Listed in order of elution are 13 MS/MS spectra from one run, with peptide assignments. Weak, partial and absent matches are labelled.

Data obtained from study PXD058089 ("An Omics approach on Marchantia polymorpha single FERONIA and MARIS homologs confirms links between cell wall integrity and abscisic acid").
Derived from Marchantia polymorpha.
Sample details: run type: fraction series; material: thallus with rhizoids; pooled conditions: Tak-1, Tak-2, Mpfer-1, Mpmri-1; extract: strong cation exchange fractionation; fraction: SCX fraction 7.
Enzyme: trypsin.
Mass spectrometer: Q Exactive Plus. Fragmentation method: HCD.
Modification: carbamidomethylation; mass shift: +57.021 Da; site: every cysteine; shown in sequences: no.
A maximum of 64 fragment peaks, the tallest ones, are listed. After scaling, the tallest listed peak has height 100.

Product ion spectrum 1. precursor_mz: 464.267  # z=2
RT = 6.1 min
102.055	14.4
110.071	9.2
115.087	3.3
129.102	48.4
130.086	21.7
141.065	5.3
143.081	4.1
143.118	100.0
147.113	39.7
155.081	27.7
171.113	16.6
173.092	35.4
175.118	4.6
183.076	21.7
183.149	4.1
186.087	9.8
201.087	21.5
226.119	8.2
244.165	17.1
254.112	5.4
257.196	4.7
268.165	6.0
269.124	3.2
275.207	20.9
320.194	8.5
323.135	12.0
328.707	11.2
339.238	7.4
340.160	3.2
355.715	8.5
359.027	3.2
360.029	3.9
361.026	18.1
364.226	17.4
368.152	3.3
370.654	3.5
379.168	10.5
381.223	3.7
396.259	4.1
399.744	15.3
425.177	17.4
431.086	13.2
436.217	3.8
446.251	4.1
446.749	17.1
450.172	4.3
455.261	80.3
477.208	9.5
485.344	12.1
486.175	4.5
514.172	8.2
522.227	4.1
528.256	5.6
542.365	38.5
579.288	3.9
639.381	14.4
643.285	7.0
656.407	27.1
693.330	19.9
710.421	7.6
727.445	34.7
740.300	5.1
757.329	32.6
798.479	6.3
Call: unknown

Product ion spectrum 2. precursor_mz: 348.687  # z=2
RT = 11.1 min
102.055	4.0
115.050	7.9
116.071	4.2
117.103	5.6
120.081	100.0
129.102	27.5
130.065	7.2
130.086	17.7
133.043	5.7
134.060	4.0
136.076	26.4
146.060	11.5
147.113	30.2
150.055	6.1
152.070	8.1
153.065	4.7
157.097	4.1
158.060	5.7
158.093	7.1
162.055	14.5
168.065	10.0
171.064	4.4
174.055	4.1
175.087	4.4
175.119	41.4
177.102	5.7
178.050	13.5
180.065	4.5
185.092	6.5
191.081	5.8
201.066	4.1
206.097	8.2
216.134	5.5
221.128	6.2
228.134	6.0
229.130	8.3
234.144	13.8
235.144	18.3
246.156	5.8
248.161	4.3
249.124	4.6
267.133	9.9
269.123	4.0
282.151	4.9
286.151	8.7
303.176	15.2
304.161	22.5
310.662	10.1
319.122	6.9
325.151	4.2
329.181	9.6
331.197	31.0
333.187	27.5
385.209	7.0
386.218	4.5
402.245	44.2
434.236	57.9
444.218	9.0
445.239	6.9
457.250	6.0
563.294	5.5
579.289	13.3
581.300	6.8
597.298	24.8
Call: no confident match

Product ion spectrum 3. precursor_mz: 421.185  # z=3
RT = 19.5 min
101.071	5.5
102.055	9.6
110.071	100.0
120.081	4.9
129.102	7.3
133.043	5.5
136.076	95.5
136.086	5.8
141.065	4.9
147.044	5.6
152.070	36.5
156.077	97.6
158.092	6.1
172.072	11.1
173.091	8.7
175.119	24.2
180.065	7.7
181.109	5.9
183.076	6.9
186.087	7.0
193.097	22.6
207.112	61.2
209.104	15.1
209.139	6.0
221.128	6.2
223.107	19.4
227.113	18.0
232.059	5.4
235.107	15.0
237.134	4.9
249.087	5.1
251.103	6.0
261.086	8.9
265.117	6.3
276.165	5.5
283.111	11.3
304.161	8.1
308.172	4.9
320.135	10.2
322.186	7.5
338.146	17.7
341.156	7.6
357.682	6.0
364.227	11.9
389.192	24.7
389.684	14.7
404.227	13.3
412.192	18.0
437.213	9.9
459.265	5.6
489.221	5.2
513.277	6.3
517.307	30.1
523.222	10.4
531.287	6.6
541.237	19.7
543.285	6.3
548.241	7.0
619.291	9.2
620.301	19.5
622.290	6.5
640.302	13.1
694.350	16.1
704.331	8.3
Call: unidentified

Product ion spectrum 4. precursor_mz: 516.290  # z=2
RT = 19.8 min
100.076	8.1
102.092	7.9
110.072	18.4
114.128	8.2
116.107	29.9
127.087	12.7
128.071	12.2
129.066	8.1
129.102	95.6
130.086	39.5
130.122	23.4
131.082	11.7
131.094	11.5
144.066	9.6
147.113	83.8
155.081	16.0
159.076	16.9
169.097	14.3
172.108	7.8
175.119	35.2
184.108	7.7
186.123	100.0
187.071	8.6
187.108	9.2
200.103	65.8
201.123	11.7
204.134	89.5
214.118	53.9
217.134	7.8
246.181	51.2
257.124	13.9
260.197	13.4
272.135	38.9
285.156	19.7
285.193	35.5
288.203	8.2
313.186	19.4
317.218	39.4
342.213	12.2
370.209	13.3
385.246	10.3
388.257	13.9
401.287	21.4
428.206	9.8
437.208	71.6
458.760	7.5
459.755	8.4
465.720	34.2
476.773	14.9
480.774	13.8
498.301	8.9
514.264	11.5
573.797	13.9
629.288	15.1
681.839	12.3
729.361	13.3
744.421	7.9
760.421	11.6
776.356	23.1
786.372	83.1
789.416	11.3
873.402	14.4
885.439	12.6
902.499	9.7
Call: none found

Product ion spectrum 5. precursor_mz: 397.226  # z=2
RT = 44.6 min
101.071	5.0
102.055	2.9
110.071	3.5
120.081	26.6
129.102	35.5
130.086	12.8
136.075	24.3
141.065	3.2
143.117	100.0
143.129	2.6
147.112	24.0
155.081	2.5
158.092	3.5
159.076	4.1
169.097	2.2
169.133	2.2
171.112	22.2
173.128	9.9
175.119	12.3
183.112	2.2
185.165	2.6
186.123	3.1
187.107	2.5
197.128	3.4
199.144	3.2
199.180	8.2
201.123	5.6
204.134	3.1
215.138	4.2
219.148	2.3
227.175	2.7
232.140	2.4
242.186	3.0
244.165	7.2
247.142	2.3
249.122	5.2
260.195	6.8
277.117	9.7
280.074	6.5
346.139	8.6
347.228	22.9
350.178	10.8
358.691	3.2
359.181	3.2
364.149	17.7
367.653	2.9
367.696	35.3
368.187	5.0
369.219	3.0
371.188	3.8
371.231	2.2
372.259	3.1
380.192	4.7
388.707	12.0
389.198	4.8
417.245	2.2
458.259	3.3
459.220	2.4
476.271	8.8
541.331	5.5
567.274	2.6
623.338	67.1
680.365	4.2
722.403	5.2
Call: AVFESLK (near certain, 98%)
Modifications: none | Intensity explained: 64% | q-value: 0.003
Annotation: 143.117 = a2, 623.338 = y5, 129.102 = y1-H2O, 120.081 = imm(F), 147.112 = y1, 347.228 = y3, 171.112 = b2, 364.149 = internal-FES, 130.086 = y1-NH3, 173.128 = internal-SL-CO, 277.117 = internal-FE, 476.271 = y4, 346.139 = internal-FES-H2O, 260.195 = y2, 201.123 = internal-SL, 722.403 = y6, 249.122 = internal-FE-CO, 458.259 = y4-H2O, 242.186 = y2-H2O, 102.055 = imm(E), 247.142 = internal-VF, 219.148 = internal-VF-CO, 183.112 = internal-SL-H2O

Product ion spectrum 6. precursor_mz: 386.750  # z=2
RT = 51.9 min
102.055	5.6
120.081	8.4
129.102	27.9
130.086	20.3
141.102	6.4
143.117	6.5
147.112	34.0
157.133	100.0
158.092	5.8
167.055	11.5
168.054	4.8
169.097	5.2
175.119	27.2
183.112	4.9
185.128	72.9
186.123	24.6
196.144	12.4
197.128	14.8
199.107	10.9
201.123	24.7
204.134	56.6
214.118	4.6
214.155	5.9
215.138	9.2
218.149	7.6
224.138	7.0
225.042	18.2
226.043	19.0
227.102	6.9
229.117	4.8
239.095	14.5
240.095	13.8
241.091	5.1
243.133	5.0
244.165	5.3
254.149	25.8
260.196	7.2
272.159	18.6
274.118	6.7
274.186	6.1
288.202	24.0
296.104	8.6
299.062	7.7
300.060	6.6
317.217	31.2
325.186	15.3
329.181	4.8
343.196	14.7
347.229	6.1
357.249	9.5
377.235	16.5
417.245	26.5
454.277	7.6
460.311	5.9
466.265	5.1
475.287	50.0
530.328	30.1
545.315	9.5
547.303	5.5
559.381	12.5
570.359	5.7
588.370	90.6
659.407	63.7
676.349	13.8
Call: LALSAIGK (very likely, 90%)
Modifications: none | Intensity explained: 58% | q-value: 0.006
Annotation: 157.133 = a2, 588.370 = y6, 185.128 = b2, 659.407 = y7, 204.134 = y2, 475.287 = y5, 147.112 = y1, 317.217 = y3, 129.102 = y1-H2O, 254.149 = internal-ALS-H2O, 201.123 = internal-LS, 186.123 = y2-H2O, 130.086 = y1-NH3, 272.159 = internal-ALS, 343.196 = internal-ALSA, 570.359 = y6-H2O, 183.112 = internal-LS-H2O, 329.181 = internal-SAIG

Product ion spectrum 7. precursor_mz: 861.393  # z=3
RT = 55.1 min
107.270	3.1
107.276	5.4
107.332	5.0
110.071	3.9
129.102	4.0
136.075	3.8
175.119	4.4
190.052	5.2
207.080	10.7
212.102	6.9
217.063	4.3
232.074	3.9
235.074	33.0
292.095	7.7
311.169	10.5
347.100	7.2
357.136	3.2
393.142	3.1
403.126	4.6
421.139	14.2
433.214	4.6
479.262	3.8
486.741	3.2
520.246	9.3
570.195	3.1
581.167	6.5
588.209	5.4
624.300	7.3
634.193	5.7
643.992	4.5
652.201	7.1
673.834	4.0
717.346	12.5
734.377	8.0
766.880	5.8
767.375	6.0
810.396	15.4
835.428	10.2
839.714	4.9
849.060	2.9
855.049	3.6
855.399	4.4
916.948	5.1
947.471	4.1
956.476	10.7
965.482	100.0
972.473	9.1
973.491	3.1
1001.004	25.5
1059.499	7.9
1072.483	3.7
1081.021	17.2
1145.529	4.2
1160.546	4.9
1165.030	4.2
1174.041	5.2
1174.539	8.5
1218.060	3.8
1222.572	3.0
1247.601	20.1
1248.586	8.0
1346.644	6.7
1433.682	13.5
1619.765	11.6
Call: no confident match

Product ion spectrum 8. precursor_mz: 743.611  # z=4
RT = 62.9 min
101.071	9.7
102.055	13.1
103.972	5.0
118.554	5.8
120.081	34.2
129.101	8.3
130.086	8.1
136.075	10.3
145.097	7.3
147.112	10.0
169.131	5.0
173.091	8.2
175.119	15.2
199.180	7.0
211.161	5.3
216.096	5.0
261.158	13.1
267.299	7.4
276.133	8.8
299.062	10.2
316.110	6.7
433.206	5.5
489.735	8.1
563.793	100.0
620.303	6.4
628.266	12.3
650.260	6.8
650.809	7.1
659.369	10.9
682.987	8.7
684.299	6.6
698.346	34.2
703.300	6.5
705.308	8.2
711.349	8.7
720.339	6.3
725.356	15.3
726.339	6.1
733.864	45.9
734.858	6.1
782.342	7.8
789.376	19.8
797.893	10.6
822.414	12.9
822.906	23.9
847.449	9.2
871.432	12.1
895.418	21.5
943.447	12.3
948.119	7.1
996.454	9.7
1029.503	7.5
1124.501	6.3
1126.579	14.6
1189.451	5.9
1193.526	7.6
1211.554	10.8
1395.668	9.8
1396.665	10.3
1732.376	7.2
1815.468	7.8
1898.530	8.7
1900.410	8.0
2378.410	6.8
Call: none found

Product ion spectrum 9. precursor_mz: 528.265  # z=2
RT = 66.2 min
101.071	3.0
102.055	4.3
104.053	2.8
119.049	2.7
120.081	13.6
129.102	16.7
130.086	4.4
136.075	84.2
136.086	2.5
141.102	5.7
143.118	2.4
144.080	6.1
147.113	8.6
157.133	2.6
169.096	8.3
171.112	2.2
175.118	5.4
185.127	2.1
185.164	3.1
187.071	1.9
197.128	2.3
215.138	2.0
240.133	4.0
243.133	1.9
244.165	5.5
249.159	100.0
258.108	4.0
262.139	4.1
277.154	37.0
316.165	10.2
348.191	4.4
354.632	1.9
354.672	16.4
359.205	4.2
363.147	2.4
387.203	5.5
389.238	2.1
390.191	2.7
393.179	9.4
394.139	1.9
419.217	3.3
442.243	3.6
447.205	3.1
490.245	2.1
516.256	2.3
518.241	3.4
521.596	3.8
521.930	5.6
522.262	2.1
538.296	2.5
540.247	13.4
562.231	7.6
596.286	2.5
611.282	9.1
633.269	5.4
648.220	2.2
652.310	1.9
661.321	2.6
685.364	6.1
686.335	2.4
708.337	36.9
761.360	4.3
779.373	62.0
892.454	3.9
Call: no confident match

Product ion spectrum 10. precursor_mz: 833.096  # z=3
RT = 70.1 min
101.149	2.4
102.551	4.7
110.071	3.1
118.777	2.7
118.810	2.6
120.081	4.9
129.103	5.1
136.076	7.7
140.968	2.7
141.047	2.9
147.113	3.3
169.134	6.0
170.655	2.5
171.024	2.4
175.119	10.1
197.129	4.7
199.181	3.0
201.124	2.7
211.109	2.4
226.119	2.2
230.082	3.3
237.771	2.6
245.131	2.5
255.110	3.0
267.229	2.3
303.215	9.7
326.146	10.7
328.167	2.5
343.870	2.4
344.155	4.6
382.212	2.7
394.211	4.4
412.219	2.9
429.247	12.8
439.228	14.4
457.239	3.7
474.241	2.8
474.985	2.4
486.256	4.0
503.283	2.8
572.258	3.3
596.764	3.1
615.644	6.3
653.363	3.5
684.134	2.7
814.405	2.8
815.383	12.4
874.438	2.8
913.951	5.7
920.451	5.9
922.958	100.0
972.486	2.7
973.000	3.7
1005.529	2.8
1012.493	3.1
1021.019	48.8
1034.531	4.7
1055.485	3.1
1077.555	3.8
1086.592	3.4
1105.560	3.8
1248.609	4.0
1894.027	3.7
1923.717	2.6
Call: GGGTALPVPGGGLNTGASISGEQTDKR (very likely, 90%)
Modifications: none | Intensity explained: 64% | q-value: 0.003
Annotation: 922.958 = y19²⁺, 1021.019 = y21²⁺, 439.228 = b6-H2O, 429.247 = a6, 326.146 = b5-H2O, 175.119 = y1, 303.215 = y2, 169.134 = internal-PV-CO, 920.451 = y8, 913.951 = y19-H2O²⁺, 197.129 = internal-PV, 344.155 = b5, 1248.609 = y12, 1077.555 = y22²⁺, 457.239 = b6, 653.363 = b8, 1012.493 = y21-NH3²⁺, 255.110 = b4-H2O, 874.438 = y18²⁺, 972.486 = y20²⁺, 201.124 = internal-SI

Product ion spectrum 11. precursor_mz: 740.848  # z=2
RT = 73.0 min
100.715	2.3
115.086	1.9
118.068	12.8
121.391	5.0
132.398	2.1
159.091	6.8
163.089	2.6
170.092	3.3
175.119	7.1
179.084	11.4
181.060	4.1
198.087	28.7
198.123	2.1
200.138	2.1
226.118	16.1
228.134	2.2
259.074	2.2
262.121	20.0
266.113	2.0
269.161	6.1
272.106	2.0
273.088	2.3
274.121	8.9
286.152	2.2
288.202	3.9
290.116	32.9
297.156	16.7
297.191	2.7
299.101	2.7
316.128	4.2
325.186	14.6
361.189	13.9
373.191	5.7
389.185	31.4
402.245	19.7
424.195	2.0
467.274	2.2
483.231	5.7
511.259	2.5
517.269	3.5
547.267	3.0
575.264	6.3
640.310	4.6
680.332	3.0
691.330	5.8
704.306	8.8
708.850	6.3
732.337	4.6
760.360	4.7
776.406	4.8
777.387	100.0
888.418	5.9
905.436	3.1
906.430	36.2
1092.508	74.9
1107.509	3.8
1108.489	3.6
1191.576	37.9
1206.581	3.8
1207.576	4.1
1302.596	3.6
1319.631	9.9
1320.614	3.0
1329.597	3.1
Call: none found

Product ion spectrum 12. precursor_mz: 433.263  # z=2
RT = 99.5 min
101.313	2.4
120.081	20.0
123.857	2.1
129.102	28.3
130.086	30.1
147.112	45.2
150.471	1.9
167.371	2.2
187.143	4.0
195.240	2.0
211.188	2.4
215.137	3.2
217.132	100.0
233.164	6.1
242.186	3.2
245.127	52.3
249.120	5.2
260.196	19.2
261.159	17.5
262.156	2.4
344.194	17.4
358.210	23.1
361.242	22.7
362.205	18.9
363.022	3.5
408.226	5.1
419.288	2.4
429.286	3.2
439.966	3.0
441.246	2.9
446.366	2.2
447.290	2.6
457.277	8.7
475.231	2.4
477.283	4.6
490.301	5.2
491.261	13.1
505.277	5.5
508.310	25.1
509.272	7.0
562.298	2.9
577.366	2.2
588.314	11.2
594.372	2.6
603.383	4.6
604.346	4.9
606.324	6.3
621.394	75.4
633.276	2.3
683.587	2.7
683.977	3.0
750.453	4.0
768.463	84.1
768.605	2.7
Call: SAKAFTLK (toss-up, 45%)
Annotation: 147.112 = y1, 130.086 = y1-NH3, 129.102 = y1-H2O, 508.310 = y4, 358.210 = b4, 361.242 = y3, 120.081 = imm(F), 260.196 = y2, 362.205 = internal-FTL, 344.194 = internal-FTL-H2O, 588.314 = b6-H2O, 606.324 = b6, 505.277 = b5, 490.301 = y4-H2O, 477.283 = a5, 242.186 = y2-H2O

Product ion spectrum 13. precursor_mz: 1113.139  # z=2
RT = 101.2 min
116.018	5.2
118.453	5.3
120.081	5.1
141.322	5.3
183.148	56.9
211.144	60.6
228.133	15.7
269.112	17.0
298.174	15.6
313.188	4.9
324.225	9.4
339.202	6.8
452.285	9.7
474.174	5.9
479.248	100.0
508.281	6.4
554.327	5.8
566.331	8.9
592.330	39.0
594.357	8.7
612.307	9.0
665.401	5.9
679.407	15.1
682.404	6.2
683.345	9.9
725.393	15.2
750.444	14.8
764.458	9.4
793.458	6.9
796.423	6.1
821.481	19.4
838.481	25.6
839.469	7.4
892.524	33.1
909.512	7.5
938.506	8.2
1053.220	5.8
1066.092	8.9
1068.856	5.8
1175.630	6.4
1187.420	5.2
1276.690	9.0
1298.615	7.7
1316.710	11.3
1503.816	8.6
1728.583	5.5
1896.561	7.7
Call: unidentified